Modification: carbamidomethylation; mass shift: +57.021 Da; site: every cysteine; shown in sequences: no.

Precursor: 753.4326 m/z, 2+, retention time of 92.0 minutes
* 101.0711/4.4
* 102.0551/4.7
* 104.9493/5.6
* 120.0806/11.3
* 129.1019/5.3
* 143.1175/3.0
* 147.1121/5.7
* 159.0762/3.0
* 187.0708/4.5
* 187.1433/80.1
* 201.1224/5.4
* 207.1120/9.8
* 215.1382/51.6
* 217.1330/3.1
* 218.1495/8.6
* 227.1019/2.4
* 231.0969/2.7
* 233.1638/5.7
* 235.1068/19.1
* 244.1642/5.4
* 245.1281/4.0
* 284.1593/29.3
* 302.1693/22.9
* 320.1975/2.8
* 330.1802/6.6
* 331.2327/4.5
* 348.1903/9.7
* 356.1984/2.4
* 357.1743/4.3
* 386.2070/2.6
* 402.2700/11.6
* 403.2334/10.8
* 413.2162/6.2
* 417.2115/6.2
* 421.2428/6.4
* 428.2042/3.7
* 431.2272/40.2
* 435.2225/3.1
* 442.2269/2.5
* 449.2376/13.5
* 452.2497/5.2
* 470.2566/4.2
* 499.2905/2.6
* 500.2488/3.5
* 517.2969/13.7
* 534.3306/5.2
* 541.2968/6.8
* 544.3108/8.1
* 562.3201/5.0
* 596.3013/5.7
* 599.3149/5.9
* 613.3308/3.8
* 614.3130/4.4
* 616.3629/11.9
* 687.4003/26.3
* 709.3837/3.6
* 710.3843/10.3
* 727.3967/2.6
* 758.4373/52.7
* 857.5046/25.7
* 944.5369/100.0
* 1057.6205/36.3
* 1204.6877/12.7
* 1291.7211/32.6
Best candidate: TLSFISVAAVDALAK 99%
Modifications: none | Molecular formula: C69H116N16O21 | Theoretical neutral mass: 1504.8501 Da | Mass error: +0.4 ppm | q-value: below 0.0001 | Precursor neutral mass: 1504.851 Da | Order not fixed by the main ion series: T1-L2
Annotated peaks: y1 = 147.1121; y2 = 218.1495; y3 = 331.2327; y4 = 402.2700; y5 = 517.2969; y6 = 616.3629; y7 = 687.4003; y8 = 758.4373; y9 = 857.5046; y10 = 944.5369; y11 = 1057.6205; y12 = 1204.6877; y13 = 1291.7211; b2 = 215.1382; b3 = 302.1693; b4 = 449.2376; b5 = 562.3201; y1-H2O = 129.1019; y2-NH3 = 201.1224; y5-H2O = 499.2905; b3-H2O = 284.1593; b4-H2O = 431.2272; b5-H2O = 544.3108; a2 = 187.1433; a4 = 421.2428; internal DA-CO = 159.0762; internal DA = 187.0708; internal SF-CO = 207.1120; internal SF = 235.1068; internal LSF-H2O = 330.1802; internal LSF = 348.1903; internal AAVD = 357.1743; internal SFIS = 435.2225; imm F = 120.0806

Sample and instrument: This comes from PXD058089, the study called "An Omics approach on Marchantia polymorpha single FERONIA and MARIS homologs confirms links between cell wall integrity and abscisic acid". The origin of the sample is Marchantia polymorpha. Sample conditions: run type: fraction series; material: thallus with rhizoids; pooled conditions: Tak-1, Tak-2, Mpfer-1, Mpmri-1; extract: strong cation exchange fractionation; fraction: SCX fraction 8. The protease used was trypsin. Recorded with HCD fragmentation (instrument: Q Exactive Plus).